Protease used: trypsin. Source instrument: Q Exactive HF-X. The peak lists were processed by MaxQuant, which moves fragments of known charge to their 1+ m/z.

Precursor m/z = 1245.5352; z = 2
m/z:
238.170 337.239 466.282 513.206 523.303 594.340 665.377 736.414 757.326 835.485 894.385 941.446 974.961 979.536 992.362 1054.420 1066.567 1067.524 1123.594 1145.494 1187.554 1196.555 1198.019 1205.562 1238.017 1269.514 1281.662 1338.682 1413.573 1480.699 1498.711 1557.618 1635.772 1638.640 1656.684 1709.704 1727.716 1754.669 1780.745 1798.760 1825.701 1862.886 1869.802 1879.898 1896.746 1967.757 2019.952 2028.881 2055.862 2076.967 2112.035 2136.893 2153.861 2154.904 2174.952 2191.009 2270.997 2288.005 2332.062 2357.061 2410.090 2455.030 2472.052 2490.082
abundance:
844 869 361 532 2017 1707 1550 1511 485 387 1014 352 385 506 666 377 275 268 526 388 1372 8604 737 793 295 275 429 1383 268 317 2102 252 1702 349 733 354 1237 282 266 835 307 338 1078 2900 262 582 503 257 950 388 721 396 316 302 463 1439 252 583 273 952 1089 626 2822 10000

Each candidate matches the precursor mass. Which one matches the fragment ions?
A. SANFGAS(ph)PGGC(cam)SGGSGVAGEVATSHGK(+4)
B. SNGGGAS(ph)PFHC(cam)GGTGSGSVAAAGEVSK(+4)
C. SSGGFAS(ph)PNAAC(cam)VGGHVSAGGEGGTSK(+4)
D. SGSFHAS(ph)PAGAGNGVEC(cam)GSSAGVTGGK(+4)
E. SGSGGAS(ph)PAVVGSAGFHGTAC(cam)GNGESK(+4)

Answer: B

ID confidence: high, 99%
Marked peaks: 238.170 [y2], 337.239 [y3], 466.282 [y4], 523.303 [y5], 594.340 [y6], 665.377 [y7], 736.414 [y8], 835.485 [y9], 979.536 [y11], 1066.567 [y12], 1123.594 [y13], 1281.662 [y15], 1338.682 [y16], 1498.711 [y17], 1635.772 [y18], 1879.898 [y20], 2174.952 [y23], 992.362 [b10], 1754.669 [b19], 1825.701 [b20], 1896.746 [b21], 1967.757 [b22], 1480.699 [y17-H2O], 2028.881 [y21-H2O], 974.961 [y21-H3PO4^2], 2019.952 [y22-H3PO4], 2076.967 [y23-H3PO4], 2191.009 [y25-H3PO4], 2270.997 [y25-H2O], 513.206 [b7-H3PO4], 757.326 [b9-H3PO4], 894.385 [b10-H3PO4], 1054.420 [b11-H3PO4], 1269.514 [b14-H3PO4], 1413.573 [b16-H3PO4], 1557.618 [b18-H3PO4], 1656.684 [b19-H3PO4], 1727.716 [b20-H3PO4], 1798.760 [b21-H3PO4], 1869.802 [b22-H3PO4], 2055.862 [b24-H3PO4], 1196.555 [p-H3PO4^2], 2490.082 [p]